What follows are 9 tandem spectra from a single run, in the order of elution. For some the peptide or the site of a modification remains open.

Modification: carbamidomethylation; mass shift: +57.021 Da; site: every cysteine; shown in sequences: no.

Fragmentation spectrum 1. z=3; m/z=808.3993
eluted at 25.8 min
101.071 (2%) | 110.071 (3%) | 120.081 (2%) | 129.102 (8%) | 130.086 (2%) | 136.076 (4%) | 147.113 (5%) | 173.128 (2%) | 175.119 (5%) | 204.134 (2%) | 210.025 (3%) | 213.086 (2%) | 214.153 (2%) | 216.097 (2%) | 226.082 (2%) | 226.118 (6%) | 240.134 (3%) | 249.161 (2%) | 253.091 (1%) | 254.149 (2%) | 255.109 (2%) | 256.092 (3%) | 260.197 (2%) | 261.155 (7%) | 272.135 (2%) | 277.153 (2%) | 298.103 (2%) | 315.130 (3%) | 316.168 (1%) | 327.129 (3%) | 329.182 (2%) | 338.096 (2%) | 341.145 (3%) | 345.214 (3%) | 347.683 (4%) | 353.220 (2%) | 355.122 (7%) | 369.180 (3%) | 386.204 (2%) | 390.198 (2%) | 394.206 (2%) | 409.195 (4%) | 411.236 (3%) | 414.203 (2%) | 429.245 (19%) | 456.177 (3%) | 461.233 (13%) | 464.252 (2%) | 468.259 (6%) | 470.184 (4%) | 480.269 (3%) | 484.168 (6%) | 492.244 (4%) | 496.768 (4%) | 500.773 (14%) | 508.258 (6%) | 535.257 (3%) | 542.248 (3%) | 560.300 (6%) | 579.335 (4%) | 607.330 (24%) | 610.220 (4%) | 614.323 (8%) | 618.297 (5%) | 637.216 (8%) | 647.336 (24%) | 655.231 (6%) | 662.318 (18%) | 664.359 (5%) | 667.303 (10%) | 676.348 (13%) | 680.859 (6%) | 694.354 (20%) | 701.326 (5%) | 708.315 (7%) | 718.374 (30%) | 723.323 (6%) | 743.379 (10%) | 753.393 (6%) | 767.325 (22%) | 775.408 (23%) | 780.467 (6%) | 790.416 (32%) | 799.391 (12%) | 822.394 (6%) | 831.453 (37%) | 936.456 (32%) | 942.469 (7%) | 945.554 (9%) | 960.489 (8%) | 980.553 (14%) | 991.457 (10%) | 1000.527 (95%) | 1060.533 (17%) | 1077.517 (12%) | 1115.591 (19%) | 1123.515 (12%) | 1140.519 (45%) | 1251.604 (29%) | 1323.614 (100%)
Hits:
#1 DRHVVSIQGSEDVPQDEASLLK as its M+1 isotope, probability 99%
Assigned peaks:
y(1) +K: 147.113
y(2) +L: 260.197
y(7): 775.408
y(9) +PQ: 1000.527
y(9)^2: 500.773
b(2) +DR: 272.135
b(3) +H: 409.195
b(4) +V: 508.258
b(5) +V: 607.330
b(6) +S: 694.354
b(6)^2: 347.683
b(8)^2 +IQ: 468.259
b(9)^2 +G: 496.768
b(12) +SED: 1323.614
b(12)^2: 662.318
y(1)-H2O: 129.102
y(1)-NH3: 130.086
y(15)-H2O^2: 799.391
b(2)-NH3: 255.109
b(6)-H2O: 676.348
b(7)-NH3: 790.416
a(4): 480.269
a(5): 579.335
int(SIQ): 329.182
int(PQD): 341.145
int(SIQG): 386.204
int(PQDE): 470.184
imm. Q: 101.071
imm. H: 110.071

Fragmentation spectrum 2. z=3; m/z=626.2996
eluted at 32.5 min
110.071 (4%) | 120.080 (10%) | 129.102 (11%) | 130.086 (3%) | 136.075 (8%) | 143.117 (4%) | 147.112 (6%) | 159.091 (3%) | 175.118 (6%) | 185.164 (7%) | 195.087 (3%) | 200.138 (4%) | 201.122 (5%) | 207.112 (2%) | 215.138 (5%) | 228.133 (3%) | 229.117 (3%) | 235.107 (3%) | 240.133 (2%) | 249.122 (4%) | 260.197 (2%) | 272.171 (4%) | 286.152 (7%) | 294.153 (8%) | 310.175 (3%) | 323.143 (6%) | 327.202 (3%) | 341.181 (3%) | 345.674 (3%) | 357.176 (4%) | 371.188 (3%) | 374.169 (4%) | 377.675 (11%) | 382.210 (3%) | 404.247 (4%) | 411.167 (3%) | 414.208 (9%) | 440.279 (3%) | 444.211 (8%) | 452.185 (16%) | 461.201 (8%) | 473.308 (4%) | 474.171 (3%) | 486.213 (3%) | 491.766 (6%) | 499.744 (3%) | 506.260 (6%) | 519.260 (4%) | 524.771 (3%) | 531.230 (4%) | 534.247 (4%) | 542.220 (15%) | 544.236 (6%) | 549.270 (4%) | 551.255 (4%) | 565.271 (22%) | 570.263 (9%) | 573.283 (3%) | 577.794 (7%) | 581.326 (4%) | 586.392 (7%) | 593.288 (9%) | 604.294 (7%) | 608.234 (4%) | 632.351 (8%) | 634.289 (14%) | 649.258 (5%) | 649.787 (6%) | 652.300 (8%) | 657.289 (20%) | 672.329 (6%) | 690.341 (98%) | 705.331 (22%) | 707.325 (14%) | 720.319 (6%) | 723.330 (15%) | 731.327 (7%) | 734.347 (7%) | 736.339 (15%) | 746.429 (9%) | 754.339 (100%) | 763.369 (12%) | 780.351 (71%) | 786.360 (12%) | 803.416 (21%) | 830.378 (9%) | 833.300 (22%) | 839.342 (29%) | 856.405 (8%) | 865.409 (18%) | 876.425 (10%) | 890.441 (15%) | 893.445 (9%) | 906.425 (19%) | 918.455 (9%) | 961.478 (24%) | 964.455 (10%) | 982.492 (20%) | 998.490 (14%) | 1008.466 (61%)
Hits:
#1 GHQELSAGIDLPSFEM(ox)K as its M+2 isotope, probability 99%
Assigned peaks:
y(1) +K: 147.112
y(2) +M(ox): 294.153
y(4) +FE: 570.263
y(5) +S: 657.289
y(6) +P: 754.339
y(6)^2: 377.675
b(2) +GH: 195.087
b(3) +Q: 323.143
b(4) +E: 452.185
b(5) +L: 565.271
b(6) +S: 652.300
b(7) +A: 723.330
b(8) +G: 780.351
b(9) +I: 893.445
b(10) +D: 1008.466
y(1)-H2O: 129.102
y(1)-NH3: 130.086
y(4)-CH4SO: 506.260
y(5)-CH4SO: 593.288
y(6)-CH4SO: 690.341
y(6)-H2O: 736.339
y(6)-CH4SO^2: 345.674
y(8)-CH4SO: 918.455
y(8)-H2O: 964.455
b(6)-H2O: 634.289
b(7)-H2O: 705.331
b(9)-NH3: 876.425
int(LS): 201.122
int(SF-CO): 207.112
int(ID): 229.117
int(SF): 235.107
int(AGID): 357.176
int(QEL): 371.188
int(PSFE): 461.201
int(PSFEM(ox)): 608.234
imm. H: 110.071
imm. F: 120.080

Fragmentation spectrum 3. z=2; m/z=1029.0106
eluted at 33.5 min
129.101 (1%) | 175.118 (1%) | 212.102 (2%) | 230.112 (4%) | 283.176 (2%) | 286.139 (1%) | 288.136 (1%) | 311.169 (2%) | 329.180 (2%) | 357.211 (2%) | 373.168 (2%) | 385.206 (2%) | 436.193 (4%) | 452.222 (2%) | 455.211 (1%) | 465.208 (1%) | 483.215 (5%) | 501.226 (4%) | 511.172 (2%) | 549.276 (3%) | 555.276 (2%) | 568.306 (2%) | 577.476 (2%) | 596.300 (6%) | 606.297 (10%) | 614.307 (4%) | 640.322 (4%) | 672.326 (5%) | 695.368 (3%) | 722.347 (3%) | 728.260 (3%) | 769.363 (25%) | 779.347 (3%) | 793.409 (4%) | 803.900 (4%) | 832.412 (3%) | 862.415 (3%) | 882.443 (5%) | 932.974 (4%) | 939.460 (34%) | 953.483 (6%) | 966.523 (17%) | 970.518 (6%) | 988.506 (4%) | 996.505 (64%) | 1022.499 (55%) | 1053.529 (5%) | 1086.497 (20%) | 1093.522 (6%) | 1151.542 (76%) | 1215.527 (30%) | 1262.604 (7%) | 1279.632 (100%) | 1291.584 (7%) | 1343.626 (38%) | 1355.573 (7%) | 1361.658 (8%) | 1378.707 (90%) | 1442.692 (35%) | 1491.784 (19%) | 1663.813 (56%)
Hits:
#1 GATVGDIVKEM(ox)GIYGLCTR as its M+1 isotope, probability 99%
Assigned peaks:
y(1) +R: 175.118
y(3) +CT: 436.193
y(4) +L: 549.276
y(5) +G: 606.297
y(6) +Y: 769.363
y(7) +I: 882.443
y(8) +G: 939.460
y(9) +M(ox): 1086.497
y(10) +E: 1215.527
y(11) +K: 1343.626
y(11)^2: 672.326
y(12) +V: 1442.692
b(3) +GAT: 230.112
b(4) +V: 329.180
b(6) +GD: 501.226
b(7) +I: 614.307
b(10) +VKE: 970.518
y(9)-CH4SO: 1022.499
y(10)-CH4SO: 1151.542
y(11)-CH4SO: 1279.632
y(11)-CH4SO^2: 640.322
y(12)-CH4SO: 1378.707
y(13)-CH4SO: 1491.784
b(3)-H2O: 212.102
b(4)-H2O: 311.169
b(6)-H2O: 483.215
b(7)-H2O: 596.300
b(8)-H2O: 695.368
b(10)-NH3: 953.483
parent-CH4SO^2: 996.505
int(GDI): 286.139
int(VKE): 357.211
int(TVGD): 373.168
int(VGDI): 385.206

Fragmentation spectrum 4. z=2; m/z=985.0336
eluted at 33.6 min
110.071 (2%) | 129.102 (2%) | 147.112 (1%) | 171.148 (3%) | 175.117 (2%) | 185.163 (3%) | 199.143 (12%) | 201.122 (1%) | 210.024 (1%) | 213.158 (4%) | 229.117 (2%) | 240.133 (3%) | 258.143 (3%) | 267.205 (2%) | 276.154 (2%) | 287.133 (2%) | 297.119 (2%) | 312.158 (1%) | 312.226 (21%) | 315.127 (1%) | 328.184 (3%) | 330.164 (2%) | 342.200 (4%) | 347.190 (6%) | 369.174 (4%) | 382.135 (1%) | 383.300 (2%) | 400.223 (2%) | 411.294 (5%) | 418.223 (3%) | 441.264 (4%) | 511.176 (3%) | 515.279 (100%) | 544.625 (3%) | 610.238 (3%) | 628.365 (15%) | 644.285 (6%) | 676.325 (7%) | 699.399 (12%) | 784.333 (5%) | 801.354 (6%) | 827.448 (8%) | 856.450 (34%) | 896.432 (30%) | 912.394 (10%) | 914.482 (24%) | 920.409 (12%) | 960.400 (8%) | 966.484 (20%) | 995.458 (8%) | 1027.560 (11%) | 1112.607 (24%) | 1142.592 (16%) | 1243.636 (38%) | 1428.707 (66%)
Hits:
#1 VVLVEGQTDLSQALPAAEK as its M+1 isotope, probability 99%
Assigned peaks:
y(1) +K: 147.112
y(2) +E: 276.154
y(3) +A: 347.190
y(4) +A: 418.223
y(5) +P: 515.279
y(6) +L: 628.365
y(7) +A: 699.399
y(8) +Q: 827.448
y(9) +S: 914.482
y(10) +L: 1027.560
y(11) +D: 1142.592
y(12) +T: 1243.636
y(14) +GQ: 1428.707
b(2) +VV: 199.143
b(3) +L: 312.226
b(4) +V: 411.294
y(1)-H2O: 129.102
y(2)-H2O: 258.143
y(3)-NH3: 330.164
y(4)-H2O: 400.223
a(2): 171.148
a(4): 383.300
int(VL-CO): 185.163
int(LS): 201.122
int(VL): 213.158
int(VE): 229.117
int(PAA): 240.133
int(GQT): 287.133
int(EGQ-H2O): 297.119
int(EGQ): 315.127
int(LVE): 342.200
int(PAAE): 369.174
int(VLVE): 441.264

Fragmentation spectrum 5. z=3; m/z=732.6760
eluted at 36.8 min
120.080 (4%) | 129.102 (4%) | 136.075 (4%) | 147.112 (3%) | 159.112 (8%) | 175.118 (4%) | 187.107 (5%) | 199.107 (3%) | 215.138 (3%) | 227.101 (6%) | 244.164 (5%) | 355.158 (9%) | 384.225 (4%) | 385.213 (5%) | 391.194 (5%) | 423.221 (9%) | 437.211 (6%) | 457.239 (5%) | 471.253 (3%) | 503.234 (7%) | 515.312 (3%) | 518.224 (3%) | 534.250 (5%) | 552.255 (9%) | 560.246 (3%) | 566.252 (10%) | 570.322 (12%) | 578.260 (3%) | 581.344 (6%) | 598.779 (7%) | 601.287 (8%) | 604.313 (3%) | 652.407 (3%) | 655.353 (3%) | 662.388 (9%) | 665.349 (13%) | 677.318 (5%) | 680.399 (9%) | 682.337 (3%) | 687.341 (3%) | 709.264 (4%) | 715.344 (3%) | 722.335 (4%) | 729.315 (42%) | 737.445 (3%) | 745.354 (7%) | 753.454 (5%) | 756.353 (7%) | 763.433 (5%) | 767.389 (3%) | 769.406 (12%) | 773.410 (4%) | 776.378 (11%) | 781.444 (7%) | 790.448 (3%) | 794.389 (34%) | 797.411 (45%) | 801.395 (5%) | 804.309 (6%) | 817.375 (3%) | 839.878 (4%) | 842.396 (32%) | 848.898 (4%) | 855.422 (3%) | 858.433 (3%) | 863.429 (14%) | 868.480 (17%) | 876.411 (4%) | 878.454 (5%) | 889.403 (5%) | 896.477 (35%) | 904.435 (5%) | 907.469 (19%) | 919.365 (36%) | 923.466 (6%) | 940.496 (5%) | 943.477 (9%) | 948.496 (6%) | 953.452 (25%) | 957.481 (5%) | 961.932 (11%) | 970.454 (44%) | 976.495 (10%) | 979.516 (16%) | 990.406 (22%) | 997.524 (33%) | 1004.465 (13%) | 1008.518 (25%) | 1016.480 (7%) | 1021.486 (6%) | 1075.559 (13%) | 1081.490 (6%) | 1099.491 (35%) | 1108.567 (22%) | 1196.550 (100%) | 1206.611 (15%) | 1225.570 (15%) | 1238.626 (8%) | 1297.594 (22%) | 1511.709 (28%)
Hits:
#1 SVSPENAPDAPTTIEIEFEK with a sodium ion in place of a proton (+21.982 Da) (unlocalised), probability 90%
Assigned peaks:
y(1) +K: 147.112
y(3) +FE: 423.221
y(4) +E: 552.255
y(5) +I: 665.349
y(6) +E: 794.389
y(7) +I: 907.469
y(8) +T: 1008.518
y(10) +PT: 1206.611
y(13) +PD(na)A: 1511.709
y(13)^2: 756.353
y(15)^2 +NA: 848.898
b(2) +SV: 187.107
b(9): 919.365
b(10) +A: 990.406
y(1)-H2O: 129.102
y(4)-H2O: 534.250
y(6)-H2O: 776.378
a(2): 159.112
imm. F: 120.080

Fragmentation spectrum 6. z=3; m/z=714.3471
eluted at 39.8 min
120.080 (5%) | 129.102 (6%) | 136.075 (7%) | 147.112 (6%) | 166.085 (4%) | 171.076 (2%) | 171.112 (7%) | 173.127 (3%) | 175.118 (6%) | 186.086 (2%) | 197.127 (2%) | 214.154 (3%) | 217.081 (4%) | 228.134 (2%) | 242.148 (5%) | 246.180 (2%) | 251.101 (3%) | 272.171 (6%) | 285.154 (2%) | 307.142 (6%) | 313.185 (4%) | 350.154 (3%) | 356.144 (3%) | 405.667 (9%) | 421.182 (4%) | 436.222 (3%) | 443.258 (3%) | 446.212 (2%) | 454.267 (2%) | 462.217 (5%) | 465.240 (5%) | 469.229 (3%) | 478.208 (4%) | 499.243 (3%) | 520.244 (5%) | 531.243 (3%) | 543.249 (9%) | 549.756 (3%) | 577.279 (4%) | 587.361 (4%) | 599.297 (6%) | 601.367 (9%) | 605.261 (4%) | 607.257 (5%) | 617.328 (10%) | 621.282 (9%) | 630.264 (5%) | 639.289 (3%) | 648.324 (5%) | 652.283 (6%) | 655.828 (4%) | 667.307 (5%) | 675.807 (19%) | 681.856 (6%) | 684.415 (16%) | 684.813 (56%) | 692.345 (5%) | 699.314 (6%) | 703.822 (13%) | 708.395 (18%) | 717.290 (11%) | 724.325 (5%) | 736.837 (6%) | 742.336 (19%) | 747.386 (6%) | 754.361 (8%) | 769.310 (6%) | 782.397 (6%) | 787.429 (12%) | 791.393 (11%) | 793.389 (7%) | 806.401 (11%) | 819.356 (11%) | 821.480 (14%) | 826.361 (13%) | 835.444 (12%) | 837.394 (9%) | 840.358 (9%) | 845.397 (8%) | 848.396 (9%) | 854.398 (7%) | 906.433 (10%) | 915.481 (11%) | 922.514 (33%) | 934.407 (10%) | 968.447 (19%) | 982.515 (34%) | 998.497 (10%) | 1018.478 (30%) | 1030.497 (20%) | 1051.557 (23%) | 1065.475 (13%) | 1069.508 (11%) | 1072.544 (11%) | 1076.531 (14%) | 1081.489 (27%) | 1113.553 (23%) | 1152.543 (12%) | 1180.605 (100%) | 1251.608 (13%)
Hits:
#1 VAAENALGGEFVLIQEGAHGH plus a sodium ion in place of a proton (+21.982 Da), site not determined, probability 40%
Assigned peaks:
y(3) +HGH: 350.154
y(5) +GA: 478.208
y(6) +E: 607.257
y(8) +IQ: 848.396
y(14)^2: 736.837
y(15)^2 +L: 793.389
b(2) +VA: 171.112
b(3) +A: 242.148
b(10): 934.407
b(11) +F: 1081.489
y(7)-H2O: 717.290
y(13)-H2O^2: 699.314
a(3): 214.154
imm. F: 120.080

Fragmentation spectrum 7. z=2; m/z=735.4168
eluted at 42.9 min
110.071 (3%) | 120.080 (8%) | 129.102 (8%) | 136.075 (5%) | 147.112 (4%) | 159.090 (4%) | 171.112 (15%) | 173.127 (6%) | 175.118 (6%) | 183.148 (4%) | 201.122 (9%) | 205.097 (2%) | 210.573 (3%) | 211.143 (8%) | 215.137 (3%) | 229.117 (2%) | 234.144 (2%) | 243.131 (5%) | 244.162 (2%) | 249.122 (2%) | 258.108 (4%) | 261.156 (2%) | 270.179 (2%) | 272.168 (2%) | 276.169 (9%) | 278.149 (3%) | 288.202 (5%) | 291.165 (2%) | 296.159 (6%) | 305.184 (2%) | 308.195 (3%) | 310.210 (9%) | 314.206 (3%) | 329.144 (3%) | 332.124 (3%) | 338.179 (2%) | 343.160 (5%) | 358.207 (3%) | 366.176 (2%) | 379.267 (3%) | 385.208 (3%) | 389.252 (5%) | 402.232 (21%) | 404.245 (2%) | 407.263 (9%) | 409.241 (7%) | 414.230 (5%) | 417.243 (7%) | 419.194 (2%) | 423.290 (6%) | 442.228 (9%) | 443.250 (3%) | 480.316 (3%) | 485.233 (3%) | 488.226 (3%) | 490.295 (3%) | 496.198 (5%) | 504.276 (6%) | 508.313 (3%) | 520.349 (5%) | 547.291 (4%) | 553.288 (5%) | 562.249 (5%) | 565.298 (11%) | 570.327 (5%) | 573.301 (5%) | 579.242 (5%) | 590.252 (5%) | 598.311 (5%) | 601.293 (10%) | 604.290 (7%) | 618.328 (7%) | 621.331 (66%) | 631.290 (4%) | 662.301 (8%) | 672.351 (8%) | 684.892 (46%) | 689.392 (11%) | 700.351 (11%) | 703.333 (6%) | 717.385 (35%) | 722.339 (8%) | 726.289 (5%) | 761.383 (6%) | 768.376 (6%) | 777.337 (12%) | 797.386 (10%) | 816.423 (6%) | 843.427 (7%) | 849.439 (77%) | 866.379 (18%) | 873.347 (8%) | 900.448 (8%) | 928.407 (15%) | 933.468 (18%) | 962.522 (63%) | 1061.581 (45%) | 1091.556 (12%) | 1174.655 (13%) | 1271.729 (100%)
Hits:
#1 TPPLVIIN(deam)GFGNVK, probability 98%
Assigned peaks:
y(1) +K: 147.112
y(4) +GNV: 417.243
y(6) +GF: 621.331
y(8) +IN(deam): 849.439
y(9) +I: 962.522
y(10) +V: 1061.581
y(12) +PL: 1271.729
y(13)^2 +P: 684.892
b(3) +TPP: 296.159
b(4) +L: 409.241
b(5) +V: 508.313
y(1)-H2O: 129.102
b(3)-H2O: 278.149
b(5)-H2O: 490.295
a(2): 171.112
a(5): 480.316
int(PL-CO): 183.148
int(IN(deam)-CO): 201.122
int(GF): 205.097
int(PL): 211.143
int(IN(deam)): 229.117
int(PPL): 308.195
int(PLV): 310.210
int(PPLV): 407.263
int(PLVI): 423.290
int(PPLVI): 520.349
imm. F: 120.080

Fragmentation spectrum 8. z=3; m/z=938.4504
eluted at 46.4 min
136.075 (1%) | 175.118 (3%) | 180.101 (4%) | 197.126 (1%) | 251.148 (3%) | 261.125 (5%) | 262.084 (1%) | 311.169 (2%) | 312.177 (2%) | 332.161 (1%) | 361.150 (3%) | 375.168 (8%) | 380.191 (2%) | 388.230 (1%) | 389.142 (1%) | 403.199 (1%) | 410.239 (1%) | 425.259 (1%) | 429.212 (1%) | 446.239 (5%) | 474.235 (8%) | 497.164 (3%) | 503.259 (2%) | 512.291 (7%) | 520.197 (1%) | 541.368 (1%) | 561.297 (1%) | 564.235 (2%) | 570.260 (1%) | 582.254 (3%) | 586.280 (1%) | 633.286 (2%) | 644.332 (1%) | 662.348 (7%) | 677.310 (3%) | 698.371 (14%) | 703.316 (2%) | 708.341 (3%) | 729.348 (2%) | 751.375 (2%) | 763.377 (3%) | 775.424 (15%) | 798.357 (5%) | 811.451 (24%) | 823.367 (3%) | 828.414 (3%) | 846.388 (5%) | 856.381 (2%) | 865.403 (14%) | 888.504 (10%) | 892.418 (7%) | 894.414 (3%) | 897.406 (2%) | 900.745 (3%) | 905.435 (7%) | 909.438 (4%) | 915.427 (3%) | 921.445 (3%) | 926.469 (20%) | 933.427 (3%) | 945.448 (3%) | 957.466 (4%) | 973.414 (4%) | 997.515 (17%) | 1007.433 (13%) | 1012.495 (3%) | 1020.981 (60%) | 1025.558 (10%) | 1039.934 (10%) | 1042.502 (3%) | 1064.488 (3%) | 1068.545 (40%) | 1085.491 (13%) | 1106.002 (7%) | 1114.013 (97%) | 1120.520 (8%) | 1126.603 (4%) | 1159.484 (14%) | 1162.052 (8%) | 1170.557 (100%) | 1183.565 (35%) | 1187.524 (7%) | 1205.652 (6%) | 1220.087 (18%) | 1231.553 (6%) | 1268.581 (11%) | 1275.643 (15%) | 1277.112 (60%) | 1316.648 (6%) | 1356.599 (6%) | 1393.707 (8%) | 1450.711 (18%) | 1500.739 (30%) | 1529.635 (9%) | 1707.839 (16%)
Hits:
#1 IHEDSIQDMQISTDATHLITASLDR as its M+3 isotope, probability 45%
#2 IHEDSIQDMQ(deam)ISTDATHLITASLDR as its M+2 isotope, probability 25%
#3 IHEDSIQ(deam)DMQISTDATHLITASLDR as its M+2 isotope, probability 20%
Assigned peaks, taking the likeliest candidate:
y(1) +R: 175.118
y(5): 561.297
y(6) +T: 662.348
y(7) +I: 775.424
y(8) +L: 888.504
y(9) +H: 1025.558
y(10) +T: 1126.603
y(14): 1500.739
b(2) +IH: 251.148
b(3) +E: 380.191
b(5) +DS: 582.254
y(6)-H2O: 644.332
y(13)-H2O^2: 698.371
b(5)-H2O: 564.235
b(6)-H2O: 677.310
b(7)-H2O^2: 403.199
b(14)-H2O^2: 798.357

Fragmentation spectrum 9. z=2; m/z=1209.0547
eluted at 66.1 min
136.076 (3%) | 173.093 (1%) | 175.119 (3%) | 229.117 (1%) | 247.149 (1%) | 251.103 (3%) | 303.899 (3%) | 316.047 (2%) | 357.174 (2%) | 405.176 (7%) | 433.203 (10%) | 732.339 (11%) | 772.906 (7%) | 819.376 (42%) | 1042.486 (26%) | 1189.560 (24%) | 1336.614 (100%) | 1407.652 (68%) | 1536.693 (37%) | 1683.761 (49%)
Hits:
#1 TAYSYFFEAFEQLSALDEER as its M+1 isotope, probability 99%
Assigned peaks:
y(1) +R: 175.119
y(3) +EE: 433.203
y(6) +ALD: 732.339
y(7) +S: 819.376
y(10) +EQL: 1189.560
y(11) +F: 1336.614
y(12) +A: 1407.652
y(13) +E: 1536.693
y(14) +F: 1683.761
b(2) +TA: 173.093
y(9)-H2O: 1042.486
b(4)-H2O: 405.176
int(LD): 229.117
imm. Y: 136.076

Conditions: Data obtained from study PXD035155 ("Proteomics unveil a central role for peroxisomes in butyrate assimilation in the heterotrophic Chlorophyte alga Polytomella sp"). The analysed material came from Polytomella sp. SAG 198.80. The sample: strain: SAG 198.80; material: cells; medium: HAP medium with acetate (1 gC/L); time: exponential growth phase. The proteins underwent trypsin digestion. Instrument of acquisition: Q Exactive HF.